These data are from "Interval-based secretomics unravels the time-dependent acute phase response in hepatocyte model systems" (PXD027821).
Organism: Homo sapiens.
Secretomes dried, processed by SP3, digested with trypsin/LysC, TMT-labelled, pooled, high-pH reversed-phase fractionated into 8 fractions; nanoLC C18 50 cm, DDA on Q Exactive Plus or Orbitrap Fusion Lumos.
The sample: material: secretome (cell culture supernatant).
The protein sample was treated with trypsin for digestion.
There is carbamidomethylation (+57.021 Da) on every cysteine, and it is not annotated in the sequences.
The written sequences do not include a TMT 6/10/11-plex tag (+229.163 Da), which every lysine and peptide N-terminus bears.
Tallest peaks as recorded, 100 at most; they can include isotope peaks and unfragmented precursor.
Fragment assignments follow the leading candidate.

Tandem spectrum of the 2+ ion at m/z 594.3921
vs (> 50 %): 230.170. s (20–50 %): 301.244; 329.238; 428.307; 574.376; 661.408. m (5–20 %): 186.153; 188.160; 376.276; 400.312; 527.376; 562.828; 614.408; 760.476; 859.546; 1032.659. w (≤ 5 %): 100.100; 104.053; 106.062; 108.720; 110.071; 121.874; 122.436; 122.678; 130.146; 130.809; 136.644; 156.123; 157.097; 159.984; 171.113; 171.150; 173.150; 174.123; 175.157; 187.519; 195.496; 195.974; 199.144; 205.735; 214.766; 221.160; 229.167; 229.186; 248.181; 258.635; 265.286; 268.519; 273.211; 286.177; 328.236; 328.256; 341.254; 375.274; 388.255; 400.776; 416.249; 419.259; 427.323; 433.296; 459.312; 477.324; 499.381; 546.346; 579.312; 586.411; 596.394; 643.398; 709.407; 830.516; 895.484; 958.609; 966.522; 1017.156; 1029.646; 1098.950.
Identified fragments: 130.146 = tag reporter, 171.150 = internal-VV-CO, 199.144 = internal-VV, 230.170 = whole tag, 286.177 = internal-VVS, 301.244 = a1, 329.238 = b1, 376.276 = y1, 400.312 = a2, 428.307 = b2, 459.312 = y2-H2O, 477.324 = y2, 499.381 = a3, 527.376 = b3, 574.376 = y3, 586.411 = a4, 596.394 = b4-H2O, 614.408 = b4, 643.398 = y4-H2O, 661.408 = y4, 760.476 = y5, 859.546 = y6
Leading candidate: VVVSPTK (0.99)
Formula: C49[13C]8H100N10[15N]2O14
Calculated monoisotopic mass: 1186.7691 Da
Error: +0.5 ppm
Matched intensity: 77%
Cleavages seen: 6 of 6
Organism: Homo sapiens
Order not fixed by the main ion series: none